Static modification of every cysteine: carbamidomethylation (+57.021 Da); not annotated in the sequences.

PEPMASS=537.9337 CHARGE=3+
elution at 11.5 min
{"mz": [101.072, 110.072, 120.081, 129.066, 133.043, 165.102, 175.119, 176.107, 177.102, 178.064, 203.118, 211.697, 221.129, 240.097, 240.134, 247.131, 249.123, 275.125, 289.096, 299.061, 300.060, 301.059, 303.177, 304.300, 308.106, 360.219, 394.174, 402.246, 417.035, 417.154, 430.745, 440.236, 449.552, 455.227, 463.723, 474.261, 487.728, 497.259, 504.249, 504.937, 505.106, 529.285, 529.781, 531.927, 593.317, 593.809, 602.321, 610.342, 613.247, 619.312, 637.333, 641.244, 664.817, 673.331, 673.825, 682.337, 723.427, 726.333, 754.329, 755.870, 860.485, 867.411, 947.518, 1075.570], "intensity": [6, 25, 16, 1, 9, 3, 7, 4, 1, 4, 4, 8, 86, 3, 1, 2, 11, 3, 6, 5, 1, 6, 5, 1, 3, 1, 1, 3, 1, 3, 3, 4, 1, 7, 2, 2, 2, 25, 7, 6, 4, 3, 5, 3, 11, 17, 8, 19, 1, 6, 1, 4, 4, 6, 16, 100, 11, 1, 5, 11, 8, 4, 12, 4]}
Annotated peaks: 175.12 y_1, 303.18 y_2, 440.24 y_3, 497.26 y_4, 610.34 y_5, 723.43 y_6, 860.49 y_7, 430.75 y_7^2, 947.52 y_8, 474.26 y_8^2, 1075.57 y_9, 602.32 y_10^2, 682.34 y_11^2, 455.23 y_11^3, 755.87 y_12^2, 504.25 y_12^3, 249.12 b_2, 593.32 y_5-17, 529.29 y_9-18^2, 529.78 y_9-17^2, 593.81 y_10-17^2, 673.33 y_11-18^2, 673.83 y_11-17^2, 221.13 a_2, 531.93 prec-18^3, 289.10 internal-CQ, 308.11 internal-FC, 417.15 internal-CQQ, 101.07 immonium Q, 110.07 immonium H, 120.08 immonium F, 133.04 immonium C(cam)
ID: TFCQQSHLIGHQR
Reliability: 99%
Modifications: only the fixed ones
Chemical formula: C68H106N24O20S
Mass error: +3.5 ppm
Share of listed intensity explained: 83%
From protein: Zinc finger protein 630 (ZNF630, Q2M218)
Organism: Homo sapiens

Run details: Source species: Homo sapiens. enzyme=trypsin. The method of fragmentation was HCD.